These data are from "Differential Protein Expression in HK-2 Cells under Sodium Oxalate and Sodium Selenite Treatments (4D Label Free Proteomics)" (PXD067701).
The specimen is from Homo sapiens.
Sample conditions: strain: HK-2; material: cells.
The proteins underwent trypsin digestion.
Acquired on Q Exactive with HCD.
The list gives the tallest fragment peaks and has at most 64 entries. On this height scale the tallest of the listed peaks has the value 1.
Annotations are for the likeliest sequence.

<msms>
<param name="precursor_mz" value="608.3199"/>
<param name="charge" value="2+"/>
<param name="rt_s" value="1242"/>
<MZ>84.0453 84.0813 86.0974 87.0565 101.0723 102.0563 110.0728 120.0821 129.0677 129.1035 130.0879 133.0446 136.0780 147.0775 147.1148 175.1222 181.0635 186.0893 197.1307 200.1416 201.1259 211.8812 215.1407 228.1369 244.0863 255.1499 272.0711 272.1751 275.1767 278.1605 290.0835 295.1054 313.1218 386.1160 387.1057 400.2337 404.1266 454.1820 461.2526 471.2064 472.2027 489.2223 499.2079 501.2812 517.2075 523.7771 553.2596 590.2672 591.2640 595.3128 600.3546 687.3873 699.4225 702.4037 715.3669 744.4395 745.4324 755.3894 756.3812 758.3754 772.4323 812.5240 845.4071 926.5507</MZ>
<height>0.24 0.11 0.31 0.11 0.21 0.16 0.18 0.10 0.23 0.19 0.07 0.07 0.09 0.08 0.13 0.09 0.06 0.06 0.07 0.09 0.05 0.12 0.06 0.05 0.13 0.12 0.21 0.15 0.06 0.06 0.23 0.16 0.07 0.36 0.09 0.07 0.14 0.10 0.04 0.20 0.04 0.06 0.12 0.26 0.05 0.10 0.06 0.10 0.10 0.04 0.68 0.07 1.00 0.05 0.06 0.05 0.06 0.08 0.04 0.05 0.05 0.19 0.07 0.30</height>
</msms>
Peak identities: Imm-E-18 84.0453, Imm-L/I 86.0974, Imm-N 87.0565, Imm-Q 101.0723, a1 102.0563, Imm-C(cam) 133.0446, y1 175.1222, internal-NI-28 200.1416, internal-VT 201.1259, internal-NI 228.1369, y2-17 255.1499, b2-18 272.0711, y2 272.1751, b2 290.0835, b3-18 386.1160, b3-17 387.1057, y3 400.2337, b3 404.1266, b4-18 499.2079, y4 501.2812, b4 517.2075, y5 600.3546, y6 699.4225, y8 926.5507
Suggested sequence: EC[+57.0215]NIVVTQPR, 0.99
Formula: C50H86N16O17S
Mass error: +14.4 ppm
Intensity explained: 59%
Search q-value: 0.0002
Protein match: ATP-dependent RNA helicase A (DHX9, Q08211)
Residues: 437-446
Protein's organism: Homo sapiens
Neutral mass: 1214.625 Da
Cleavage: one end was not made by the enzyme